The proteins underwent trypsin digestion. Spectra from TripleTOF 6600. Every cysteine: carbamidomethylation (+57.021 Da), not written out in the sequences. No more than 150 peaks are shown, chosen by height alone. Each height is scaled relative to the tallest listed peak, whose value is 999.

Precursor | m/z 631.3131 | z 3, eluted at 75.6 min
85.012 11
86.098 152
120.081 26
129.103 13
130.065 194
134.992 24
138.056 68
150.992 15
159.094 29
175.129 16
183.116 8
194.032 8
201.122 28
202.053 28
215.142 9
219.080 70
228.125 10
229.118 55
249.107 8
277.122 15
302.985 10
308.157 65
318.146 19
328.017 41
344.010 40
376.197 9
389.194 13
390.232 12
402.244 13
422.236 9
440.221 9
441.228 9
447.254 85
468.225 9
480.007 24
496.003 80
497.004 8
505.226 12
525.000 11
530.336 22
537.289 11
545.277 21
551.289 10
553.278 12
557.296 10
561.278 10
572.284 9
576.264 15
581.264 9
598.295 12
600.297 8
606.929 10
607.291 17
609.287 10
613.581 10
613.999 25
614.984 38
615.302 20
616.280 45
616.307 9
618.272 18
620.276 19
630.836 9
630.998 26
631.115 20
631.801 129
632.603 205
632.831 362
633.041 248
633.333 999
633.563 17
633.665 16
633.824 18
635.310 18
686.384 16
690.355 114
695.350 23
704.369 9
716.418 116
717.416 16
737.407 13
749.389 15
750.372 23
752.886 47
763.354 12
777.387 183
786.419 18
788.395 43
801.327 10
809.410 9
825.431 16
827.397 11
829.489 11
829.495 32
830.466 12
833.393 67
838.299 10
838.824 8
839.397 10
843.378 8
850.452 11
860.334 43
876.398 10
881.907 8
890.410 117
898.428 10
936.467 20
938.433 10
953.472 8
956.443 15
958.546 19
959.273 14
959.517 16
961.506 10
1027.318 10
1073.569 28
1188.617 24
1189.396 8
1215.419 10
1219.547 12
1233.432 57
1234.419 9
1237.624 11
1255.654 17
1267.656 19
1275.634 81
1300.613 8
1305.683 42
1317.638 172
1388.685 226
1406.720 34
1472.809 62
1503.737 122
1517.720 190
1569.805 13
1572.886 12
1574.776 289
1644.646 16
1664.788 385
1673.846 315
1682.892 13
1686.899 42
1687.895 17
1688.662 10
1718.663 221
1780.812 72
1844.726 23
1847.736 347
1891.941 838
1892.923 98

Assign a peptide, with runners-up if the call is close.
AM(+15.99)VADLSDDEIWKLNR
How sure: confident, 99%

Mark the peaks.
86.098 = immonium L/I; 159.094 = immonium W; 219.080 = b2; 318.146 = b3; 402.244 = y3; 530.336 = y4; 537.289 = y8^2; 716.418 = y5; 717.416 = y5 M+1; 829.495 = y6; 958.546 = y7; 1073.569 = y8; 1275.634 = y10; 1503.737 = y12; 1574.776 = y13; 1673.846 = y14

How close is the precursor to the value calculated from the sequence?
Computed m/z 631.3121, giving +1.5 ppm error.